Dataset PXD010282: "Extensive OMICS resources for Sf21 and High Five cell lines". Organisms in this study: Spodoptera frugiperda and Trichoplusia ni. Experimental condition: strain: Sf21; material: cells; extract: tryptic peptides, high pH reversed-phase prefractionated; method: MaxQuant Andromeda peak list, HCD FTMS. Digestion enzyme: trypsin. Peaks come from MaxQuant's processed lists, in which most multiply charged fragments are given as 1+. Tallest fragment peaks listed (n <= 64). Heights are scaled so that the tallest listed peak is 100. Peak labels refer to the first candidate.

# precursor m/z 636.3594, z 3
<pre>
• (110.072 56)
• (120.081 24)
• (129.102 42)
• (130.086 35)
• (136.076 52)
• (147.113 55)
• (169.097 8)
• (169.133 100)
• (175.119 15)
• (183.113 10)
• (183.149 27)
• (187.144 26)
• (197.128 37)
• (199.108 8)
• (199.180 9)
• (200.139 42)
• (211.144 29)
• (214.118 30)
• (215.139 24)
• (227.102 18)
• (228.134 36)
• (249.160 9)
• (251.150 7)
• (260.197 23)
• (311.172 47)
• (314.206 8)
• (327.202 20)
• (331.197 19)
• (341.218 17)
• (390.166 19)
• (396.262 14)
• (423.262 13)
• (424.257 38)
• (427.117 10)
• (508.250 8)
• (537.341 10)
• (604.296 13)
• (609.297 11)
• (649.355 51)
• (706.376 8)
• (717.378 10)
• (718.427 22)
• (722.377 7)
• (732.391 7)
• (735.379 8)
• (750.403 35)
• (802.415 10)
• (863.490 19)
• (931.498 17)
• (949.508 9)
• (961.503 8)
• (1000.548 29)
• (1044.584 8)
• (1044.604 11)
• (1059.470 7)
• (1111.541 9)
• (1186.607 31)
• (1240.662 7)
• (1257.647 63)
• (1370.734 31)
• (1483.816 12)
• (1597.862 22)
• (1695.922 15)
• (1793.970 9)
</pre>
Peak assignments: 169.133: int. PV-CO, 1257.647: y11+, 110.072: imm. H, 147.113: y1+, 136.076: imm. Y, 649.355: y5+, 311.172: int. PVN, 200.139: int. NL-CO, 129.102: y1-H2O+, 424.257: b4+, 197.128: int. PV, 228.134: int. NL, 130.086: y1-NH3+, 750.403: y6+, 1186.607: y10+, 1370.734: y12+, 214.118: int. VN, 1000.548: y8+, 211.144: b2+, 183.149: a2+, 187.144: int. LT-CO, 215.139: int. LT, 260.197: y2+, 1597.862: y14+, 327.202: int. VNL, 390.166: int. PEY, 863.490: y7+, 227.102: int. PE, 341.218: int. NLI, 396.262: a4+, 423.262: y3+, 1483.816: y13+, 537.341: b5+, 1793.970: y16+, 199.108: int. TP, 1044.584: b10+, 732.391: y6-H2O+, 251.150: int. HL
Sequences that fit:
* IPVNLIAGEHLTPEYLK [high, 99%]
Chemical formula: C89H143N21O25; Theoretical neutral mass: 1906.0564 Da; Bonds covered: 14 of 16; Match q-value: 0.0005; Precursor neutral mass: 1906.056 Da